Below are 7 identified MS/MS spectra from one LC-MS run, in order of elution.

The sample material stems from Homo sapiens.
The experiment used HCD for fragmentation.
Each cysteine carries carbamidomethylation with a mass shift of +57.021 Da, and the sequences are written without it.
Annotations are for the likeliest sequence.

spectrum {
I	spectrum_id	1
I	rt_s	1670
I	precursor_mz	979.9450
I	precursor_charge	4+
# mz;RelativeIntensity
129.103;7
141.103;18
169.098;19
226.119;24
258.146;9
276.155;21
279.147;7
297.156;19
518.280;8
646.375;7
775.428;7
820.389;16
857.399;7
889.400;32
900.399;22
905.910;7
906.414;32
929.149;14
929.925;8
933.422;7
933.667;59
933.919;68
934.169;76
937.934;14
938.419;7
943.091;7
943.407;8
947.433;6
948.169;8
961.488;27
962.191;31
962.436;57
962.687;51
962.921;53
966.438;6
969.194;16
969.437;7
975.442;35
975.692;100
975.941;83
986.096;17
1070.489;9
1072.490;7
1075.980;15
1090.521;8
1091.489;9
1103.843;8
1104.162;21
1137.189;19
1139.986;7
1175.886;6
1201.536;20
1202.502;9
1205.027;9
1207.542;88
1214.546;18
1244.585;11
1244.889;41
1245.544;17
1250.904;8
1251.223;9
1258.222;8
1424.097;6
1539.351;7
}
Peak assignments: {"y2": 276.16, "y4": 518.28, "y5": 646.38, "y6": 775.43, "y8": 961.49, "y9": 1090.52, "y15 2+": 889.40, "y19 2+": 1139.99, "y27 3+": 1103.84, "y30 3+": 1207.54, "y30 4+": 905.91, "y32 4+": 962.19, "b2": 169.10, "b3": 297.16, "b18 2+": 1070.49, "b24 3+": 943.09, "b25 3+": 986.10, "b31 3+": 1214.55, "y1-H2O": 129.10, "y2-H2O": 258.15, "y10-H2O": 1201.54, "y16-NH3 2+": 938.42, "b3-H2O": 279.15, "a2": 141.10, "precursor-H2O 4+": 975.44, "precursor-NH3 4+": 975.69, "y32 4+ iso1": 962.44, "y32 4+ iso2": 962.69, "precursor-NH3 4+ iso1": 975.94}
Likeliest peptide: APQPDVKEEEEEKEEEKDKGDEEEEGEEKLEEK
Posterior probability: 90%
Elemental formula: C161H254N40O73
Error: +3.0 ppm
Source protein: Calnexin (CANX, P27824)
Residues: 519-551

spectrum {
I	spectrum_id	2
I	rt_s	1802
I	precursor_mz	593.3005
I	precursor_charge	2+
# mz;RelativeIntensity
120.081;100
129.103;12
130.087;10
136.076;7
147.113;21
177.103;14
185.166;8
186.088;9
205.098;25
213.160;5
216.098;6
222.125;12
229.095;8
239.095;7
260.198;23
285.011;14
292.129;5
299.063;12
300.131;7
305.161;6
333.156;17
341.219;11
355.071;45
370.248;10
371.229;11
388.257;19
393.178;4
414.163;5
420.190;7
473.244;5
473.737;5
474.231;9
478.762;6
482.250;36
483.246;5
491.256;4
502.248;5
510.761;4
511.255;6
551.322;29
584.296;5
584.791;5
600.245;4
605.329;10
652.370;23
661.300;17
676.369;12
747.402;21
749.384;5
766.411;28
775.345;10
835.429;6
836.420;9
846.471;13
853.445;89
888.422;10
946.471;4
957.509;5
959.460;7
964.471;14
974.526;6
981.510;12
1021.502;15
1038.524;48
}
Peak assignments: {"y1": 147.11, "y2": 260.20, "y3": 388.26, "y4": 551.32, "y5": 652.37, "y6": 766.41, "y7": 853.45, "y8": 981.51, "y8 2+": 491.26, "y9": 1038.52, "b2": 205.10, "b3": 333.16, "b4": 420.19, "y1-H2O": 129.10, "y1-NH3": 130.09, "y3-H2O": 370.25, "y3-NH3": 371.23, "y6-NH3": 749.38, "y7-H2O": 835.43, "y7-NH3": 836.42, "y8-NH3": 964.47, "y8-H2O 2+": 482.25, "y9-NH3": 1021.50, "y9-H2O 2+": 510.76, "y9-NH3 2+": 511.26, "a2": 177.10, "a3": 305.16, "precursor-H2O 2+": 584.30, "precursor-NH3 2+": 584.79, "int. GQ": 186.09, "int. QS": 216.10, "int. YQ": 292.13, "int. TYQ": 393.18, "imm F": 120.08, "imm Y": 136.08}
Likeliest peptide: FGQSNTYQLK
Posterior probability: 99%
Elemental formula: C53H80N14O17
Error: +3.3 ppm
Source protein: Transmembrane protease serine 11A (TMPRSS11A, Q6ZMR5)
Residues: 66-75

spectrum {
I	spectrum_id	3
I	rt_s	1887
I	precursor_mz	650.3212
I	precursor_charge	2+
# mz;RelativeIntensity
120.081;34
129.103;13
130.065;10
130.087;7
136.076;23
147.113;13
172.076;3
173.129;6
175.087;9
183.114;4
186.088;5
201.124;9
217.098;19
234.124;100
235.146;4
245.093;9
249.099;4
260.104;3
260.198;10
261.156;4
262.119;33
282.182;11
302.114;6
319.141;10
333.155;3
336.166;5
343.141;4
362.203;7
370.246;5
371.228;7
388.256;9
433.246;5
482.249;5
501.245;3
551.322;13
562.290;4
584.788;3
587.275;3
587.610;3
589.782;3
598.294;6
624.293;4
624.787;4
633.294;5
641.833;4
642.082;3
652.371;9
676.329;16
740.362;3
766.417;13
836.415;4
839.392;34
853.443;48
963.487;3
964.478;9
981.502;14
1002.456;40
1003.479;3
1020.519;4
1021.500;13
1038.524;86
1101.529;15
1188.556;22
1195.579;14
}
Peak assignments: {"y1": 147.11, "y2": 260.20, "y3": 388.26, "y4": 551.32, "y5": 652.37, "y6": 766.42, "y7": 853.44, "y8": 981.50, "y9": 1038.52, "b2": 262.12, "b3": 319.14, "y1-H2O": 129.10, "y1-NH3": 130.09, "y3-H2O": 370.25, "y3-NH3": 371.23, "y7-NH3": 836.42, "y8-H2O": 963.49, "y8-NH3": 964.48, "y8-H2O 2+": 482.25, "y9-H2O": 1020.52, "y9-NH3": 1021.50, "y10-NH3 2+": 584.79, "b2-NH3": 245.09, "b3-NH3": 302.11, "a2": 234.12, "int. GQ": 186.09, "int. FGQ": 333.16, "imm F": 120.08, "imm Y": 136.08}
Likeliest peptide: NFGQSNTYQLK
Posterior probability: 99%
Elemental formula: C57H86N16O19
Error: +1.8 ppm
Source protein: Transmembrane protease serine 11A (TMPRSS11A, Q6ZMR5)
Residues: 65-75

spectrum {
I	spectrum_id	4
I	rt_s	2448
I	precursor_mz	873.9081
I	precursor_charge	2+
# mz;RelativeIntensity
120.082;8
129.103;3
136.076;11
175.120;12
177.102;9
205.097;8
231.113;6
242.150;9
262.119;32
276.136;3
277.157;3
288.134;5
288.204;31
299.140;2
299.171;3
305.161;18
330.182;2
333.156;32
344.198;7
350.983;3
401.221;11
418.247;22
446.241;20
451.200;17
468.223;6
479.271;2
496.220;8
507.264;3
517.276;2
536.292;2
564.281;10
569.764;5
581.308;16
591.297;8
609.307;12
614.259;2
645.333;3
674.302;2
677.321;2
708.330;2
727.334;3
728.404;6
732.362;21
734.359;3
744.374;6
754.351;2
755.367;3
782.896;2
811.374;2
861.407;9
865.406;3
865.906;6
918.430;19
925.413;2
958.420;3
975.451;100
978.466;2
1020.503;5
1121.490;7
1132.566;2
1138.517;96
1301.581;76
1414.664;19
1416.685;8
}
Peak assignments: {"y1": 175.12, "y2": 288.20, "y4": 517.28, "y5": 645.33, "y6": 732.36, "y7": 861.41, "y8": 918.43, "y9": 975.45, "y10": 1138.52, "y10 2+": 569.76, "y11": 1301.58, "y12": 1414.66, "b2": 205.10, "b3": 262.12, "b4": 333.16, "b5": 446.24, "b6": 609.31, "y9-NH3": 958.42, "y10-NH3": 1121.49, "b6-H2O": 591.30, "b7-H2O": 754.35, "b8-H2O": 811.37, "a2": 177.10, "a4": 305.16, "a5": 418.25, "a6": 581.31, "int. GAL": 242.15, "int. FGA": 276.14, "int. LY": 277.16, "imm F": 120.08, "imm Y": 136.08}
Likeliest peptide: GFGALYYGGESQNDLR
Posterior probability: 99%
Elemental formula: C77H111N21O26
Error: +0.4 ppm
Source protein: Transmembrane protease serine 11A (TMPRSS11A, Q6ZMR5)
Residues: 310-325

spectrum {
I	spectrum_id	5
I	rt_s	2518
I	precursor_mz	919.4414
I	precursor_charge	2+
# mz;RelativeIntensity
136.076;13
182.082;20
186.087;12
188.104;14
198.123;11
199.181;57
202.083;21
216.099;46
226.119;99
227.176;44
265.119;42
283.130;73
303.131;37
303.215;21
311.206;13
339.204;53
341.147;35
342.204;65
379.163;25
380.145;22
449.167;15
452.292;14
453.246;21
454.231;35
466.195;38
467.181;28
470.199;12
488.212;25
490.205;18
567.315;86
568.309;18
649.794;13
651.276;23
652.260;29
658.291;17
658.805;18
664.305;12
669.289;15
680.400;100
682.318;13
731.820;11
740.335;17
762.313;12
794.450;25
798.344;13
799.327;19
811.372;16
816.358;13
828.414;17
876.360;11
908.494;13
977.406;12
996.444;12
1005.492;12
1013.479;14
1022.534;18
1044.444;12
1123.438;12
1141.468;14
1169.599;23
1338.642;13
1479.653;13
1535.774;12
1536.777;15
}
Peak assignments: {"y1": 182.08, "y2": 283.13, "y6": 669.29, "y7": 816.36, "y9": 1044.44, "b2": 227.18, "b3": 342.20, "b5": 567.32, "b6": 680.40, "b7": 794.45, "b8": 908.49, "b9": 1022.53, "b10": 1169.60, "y2-H2O": 265.12, "y3-H2O": 379.16, "y3-NH3": 380.15, "y4-H2O": 466.20, "y4-NH3": 467.18, "y6-H2O": 651.28, "y6-NH3": 652.26, "y7-H2O": 798.34, "y7-NH3": 799.33, "y10-NH3": 1141.47, "y13-NH3": 1479.65, "b9-NH3": 1005.49, "a2": 199.18, "int. GQ": 186.09, "int. QS-CO": 188.10, "int. PQ-CO": 198.12, "int. SN": 202.08, "int. QS": 216.10, "int. PQ": 226.12, "int. SNT": 303.13, "int. PQI": 339.20, "int. DPQ": 341.15, "int. PQIN": 453.25, "int. LDPQ": 454.23, "int. NNNF": 490.21, "imm Y": 136.08}
Likeliest peptide: ILDPQINNNFGQSNTY
Posterior probability: 99%
Elemental formula: C80H120N22O28
Error: +2.2 ppm
Source protein: Transmembrane protease serine 11A (TMPRSS11A, Q6ZMR5)
Residues: 57-72

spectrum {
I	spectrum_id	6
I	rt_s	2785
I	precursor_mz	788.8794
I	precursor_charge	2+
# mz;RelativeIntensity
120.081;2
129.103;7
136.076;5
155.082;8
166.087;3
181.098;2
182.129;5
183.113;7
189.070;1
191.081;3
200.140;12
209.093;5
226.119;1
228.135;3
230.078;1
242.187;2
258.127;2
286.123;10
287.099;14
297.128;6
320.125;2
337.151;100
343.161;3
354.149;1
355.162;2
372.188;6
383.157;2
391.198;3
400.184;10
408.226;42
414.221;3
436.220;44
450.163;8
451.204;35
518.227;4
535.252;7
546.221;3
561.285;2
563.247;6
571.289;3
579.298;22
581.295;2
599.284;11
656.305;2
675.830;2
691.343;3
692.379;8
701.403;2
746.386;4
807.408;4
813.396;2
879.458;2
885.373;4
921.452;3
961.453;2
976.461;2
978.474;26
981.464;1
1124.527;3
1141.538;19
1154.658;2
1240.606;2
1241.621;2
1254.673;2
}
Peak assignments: {"y1": 166.09, "y2": 297.13, "y3": 354.15, "y4": 451.20, "y5": 579.30, "y6": 692.38, "y7": 807.41, "y8": 921.45, "y9": 978.47, "y10": 1141.54, "y11": 1240.61, "b2": 209.09, "b3": 337.15, "b4": 436.22, "b5": 599.28, "b6": 656.31, "b8": 885.37, "y9-NH3": 961.45, "y12-H2O 2+": 675.83, "b2-H2O": 191.08, "b3-NH3": 320.13, "a2": 181.10, "a4": 408.23, "a5": 571.29, "int. PG": 155.08, "int. GM": 189.07, "int. QV-CO": 200.14, "int. PQ": 226.12, "int. QV": 228.14, "int. ND": 230.08, "int. IK": 242.19, "int. PGM": 286.12, "int. GND": 287.10, "int. NDI": 343.16, "int. QVY": 391.20, "int. GNDI": 400.18, "int. KPGM": 414.22, "int. YGND": 450.16, "imm F": 120.08, "imm Y": 136.08}
Likeliest peptide: (-17.03)-QPQVYGNDIKPGMF
Posterior probability: 99%
Elemental formula: C72H105N17O21S
Error: +3.2 ppm
Source protein: Transmembrane protease serine 11A (TMPRSS11A, Q6ZMR5)
Residues: 339-352

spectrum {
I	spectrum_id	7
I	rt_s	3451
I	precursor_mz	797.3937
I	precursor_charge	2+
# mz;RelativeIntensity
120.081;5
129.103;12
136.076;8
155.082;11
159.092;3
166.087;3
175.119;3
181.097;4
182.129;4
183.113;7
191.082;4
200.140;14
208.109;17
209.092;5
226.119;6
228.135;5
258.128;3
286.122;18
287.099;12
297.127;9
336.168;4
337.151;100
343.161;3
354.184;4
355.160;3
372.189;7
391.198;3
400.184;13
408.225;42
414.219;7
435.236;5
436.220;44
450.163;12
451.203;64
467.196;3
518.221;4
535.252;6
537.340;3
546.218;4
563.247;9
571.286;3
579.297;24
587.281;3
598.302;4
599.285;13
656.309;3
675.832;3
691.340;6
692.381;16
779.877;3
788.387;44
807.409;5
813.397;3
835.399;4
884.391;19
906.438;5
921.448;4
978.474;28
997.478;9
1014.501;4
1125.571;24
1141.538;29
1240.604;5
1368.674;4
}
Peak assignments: {"y1": 166.09, "y2": 297.13, "y4": 451.20, "y5": 579.30, "y6": 692.38, "y7": 807.41, "y8": 921.45, "y9": 978.47, "y10": 1141.54, "y11": 1240.60, "y12": 1368.67, "b2": 226.12, "y12-H2O 2+": 675.83, "b2-H2O": 208.11, "b2-NH3": 209.09, "b3-H2O": 336.17, "b3-NH3": 337.15, "b4-H2O": 435.24, "b4-NH3": 436.22, "b5-H2O": 598.30, "b5-NH3": 599.29, "b6-NH3": 656.31, "b8-H2O": 884.39, "b9-H2O": 997.48, "b10-H2O": 1125.57, "precursor-H2O 2+": 788.39, "int. PG": 155.08, "int. QV-CO": 200.14, "int. QV": 228.14, "int. PGM": 286.12, "int. GND": 287.10, "int. NDI": 343.16, "int. QVY": 391.20, "int. GNDI": 400.18, "int. KPGM": 414.22, "int. YGND": 450.16, "imm F": 120.08, "imm Y": 136.08}
Likeliest peptide: QPQVYGNDIKPGMF
Posterior probability: 99%
Elemental formula: C72H108N18O21S
Error: +4.5 ppm
Source protein: Transmembrane protease serine 11A (TMPRSS11A, Q6ZMR5)
Residues: 339-352